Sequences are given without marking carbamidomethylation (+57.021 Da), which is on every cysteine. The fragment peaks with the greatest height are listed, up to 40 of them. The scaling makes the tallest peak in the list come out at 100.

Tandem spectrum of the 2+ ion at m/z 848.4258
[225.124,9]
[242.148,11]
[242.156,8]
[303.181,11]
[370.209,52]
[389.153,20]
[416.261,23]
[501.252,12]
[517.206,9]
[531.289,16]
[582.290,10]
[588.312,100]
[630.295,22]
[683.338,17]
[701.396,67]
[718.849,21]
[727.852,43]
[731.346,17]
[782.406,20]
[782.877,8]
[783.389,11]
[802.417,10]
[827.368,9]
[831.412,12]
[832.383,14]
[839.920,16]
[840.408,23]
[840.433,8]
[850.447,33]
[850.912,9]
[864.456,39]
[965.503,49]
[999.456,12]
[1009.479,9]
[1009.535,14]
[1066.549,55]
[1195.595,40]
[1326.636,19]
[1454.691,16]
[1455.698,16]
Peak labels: 225.12 is b2-NH3, 242.15 is b2, 303.18 is y2, 370.21 is b3, 416.26 is y3, 501.25 is b4, 517.21 is internal QQME, 531.29 is y4, 588.31 is y5, 630.30 is b5, 701.40 is y6, 718.85 is y12-H2O^2+, 727.85 is y12^2+, 731.35 is b6, 782.88 is y13-H2O^2+, 832.38 is b7, 839.92 is precursor-NH3^2+, 864.46 is y7, 965.50 is y8, 1066.55 is y9, 1195.60 is y10, 1326.64 is y11, 1454.69 is y12, 1455.70 is y12 13C
Best candidate: LQQMETTYLGDLQR
Estimated probability: 0.99
Next best: nothing close
Modified residues: none
Error: +4.3 ppm
Explained intensity: 75%
Backbone bonds with an ion: 11 of 13
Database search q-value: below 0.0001

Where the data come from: The material is from Adineta vaga. The sample: material: whole animal soluble protein extract. Proteins were subjected to digestion with trypsin. For these measurements the instrument was timsTOF Pro.